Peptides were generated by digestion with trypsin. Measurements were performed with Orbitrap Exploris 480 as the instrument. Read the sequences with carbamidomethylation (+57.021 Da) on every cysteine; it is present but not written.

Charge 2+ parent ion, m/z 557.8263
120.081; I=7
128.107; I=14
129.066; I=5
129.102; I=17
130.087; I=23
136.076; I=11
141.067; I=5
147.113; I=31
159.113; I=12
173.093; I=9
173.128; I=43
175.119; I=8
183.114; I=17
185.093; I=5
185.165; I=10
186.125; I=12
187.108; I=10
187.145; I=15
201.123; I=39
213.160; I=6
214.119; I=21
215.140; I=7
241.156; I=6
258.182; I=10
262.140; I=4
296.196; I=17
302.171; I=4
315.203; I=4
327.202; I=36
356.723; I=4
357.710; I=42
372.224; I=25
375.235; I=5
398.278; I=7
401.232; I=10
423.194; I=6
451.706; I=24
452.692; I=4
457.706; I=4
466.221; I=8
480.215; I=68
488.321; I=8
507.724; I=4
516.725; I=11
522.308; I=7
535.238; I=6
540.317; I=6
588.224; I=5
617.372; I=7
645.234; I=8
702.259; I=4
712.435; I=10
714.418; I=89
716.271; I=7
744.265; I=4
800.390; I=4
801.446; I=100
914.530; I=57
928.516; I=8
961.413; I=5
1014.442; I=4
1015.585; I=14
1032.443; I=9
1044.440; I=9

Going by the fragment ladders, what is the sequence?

A neutral mass of 1113.638 Da follows from the precursor at m/z 557.8263 with charge 2+.

The y ions, taken from the C-terminus, build up from water plus a proton (19.018):
y1 175.119: +156.101 = R
y3 375.235: +200.116 = tentatively L/I + S, or T + V, order unknown
y4 488.321: +113.086 = L/I
y5 617.372: +129.051 = E
y6 714.418: +97.046 = P
y7 801.446: +87.028 = S
y8 914.530: +113.084 = L/I
y9 1015.585: +101.055 = T
Last y ion to MH+: 99.06 = V

b ions, from the N-terminus, starting at a proton (1.007):
b2 201.123: +200.116 = tentatively L/I + S, or T + V, order unknown
b4 401.232: +200.109 = tentatively L/I + S, or T + V, order unknown

Together the steps give VTLSPEL[200.116]R, with each open stretch written as its mass. Leu and Ile weigh the same, so both are written L.

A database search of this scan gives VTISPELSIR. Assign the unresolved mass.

SI accounts for the 200.116 gap (calc. 200.116).
Whole peptide: calculated 1113.639 Da, measured 1113.638.

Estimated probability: 99%
Fragment ions: 173.128 -> a2, 175.119 -> y1, 183.114 -> b2-H2O, 185.093 -> int SP, 187.145 -> int TI-CO, 201.123 -> b2, 215.140 -> int TI, 296.196 -> b3-H2O, 302.171 -> int TIS, 357.710 -> y6(2+), 375.235 -> y3, 401.232 -> b4, 488.321 -> y4, 617.372 -> y5, 714.418 -> y6, 801.446 -> y7, 914.530 -> y8, 1015.585 -> y9